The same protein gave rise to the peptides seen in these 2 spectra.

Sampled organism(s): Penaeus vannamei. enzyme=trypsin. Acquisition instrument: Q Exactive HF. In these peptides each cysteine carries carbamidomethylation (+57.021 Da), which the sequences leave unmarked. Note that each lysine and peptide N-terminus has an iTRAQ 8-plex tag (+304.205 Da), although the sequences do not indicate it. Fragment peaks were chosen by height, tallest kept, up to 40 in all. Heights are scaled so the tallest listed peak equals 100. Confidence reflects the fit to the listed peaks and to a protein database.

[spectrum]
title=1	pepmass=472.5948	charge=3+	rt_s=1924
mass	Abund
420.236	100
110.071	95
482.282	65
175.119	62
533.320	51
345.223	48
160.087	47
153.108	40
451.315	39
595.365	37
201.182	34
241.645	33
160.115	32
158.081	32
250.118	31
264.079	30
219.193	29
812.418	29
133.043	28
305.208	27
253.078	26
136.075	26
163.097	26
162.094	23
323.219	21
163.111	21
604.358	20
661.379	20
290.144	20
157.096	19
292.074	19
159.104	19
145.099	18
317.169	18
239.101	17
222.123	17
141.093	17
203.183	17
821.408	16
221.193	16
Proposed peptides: {"DLAGCIHGIR": "99%"}
Peak labels: y_1 = 175.119, y_3 = 345.223, y_4 = 482.282, y_4^2 = 241.645, y_5 = 595.365, y_7 = 812.418, b_1 = 420.236, b_2 = 533.320, b_3 = 604.358, b_4 = 661.379, b_5 = 821.408, immonium H = 110.071, immonium C(cam) = 133.043

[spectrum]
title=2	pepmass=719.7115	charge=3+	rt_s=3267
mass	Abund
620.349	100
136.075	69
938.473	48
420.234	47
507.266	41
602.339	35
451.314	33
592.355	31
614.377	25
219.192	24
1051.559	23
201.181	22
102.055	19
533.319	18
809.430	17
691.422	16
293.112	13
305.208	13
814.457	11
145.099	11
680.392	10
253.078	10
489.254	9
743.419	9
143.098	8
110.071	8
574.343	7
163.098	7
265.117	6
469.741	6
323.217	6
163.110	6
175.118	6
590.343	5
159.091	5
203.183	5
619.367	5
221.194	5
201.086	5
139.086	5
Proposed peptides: {"DIFEEIYEAEYK": "99%"}
Peak labels: y_1 = 451.314, y_2 = 614.377, y_3 = 743.419, y_4 = 814.457, b_1 = 420.234, b_2 = 533.319, b_3 = 680.392, b_4 = 809.430, b_5 = 938.473, b_6 = 1051.559, internal-EA = 201.086, internal-YE-CO = 265.117, internal-YE = 293.112, immonium E = 102.055, immonium Y = 136.075, intact tag = 305.208

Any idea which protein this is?
Isocitrate dehydrogenase [NADP] (C7M84_023456, A0A3R7SZS6).

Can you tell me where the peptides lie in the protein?
DIFEEIYEAEYK (259-270), DLAGCIHGIR (409-418).

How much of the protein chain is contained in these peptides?
In residues: 22 of 445, or 5%.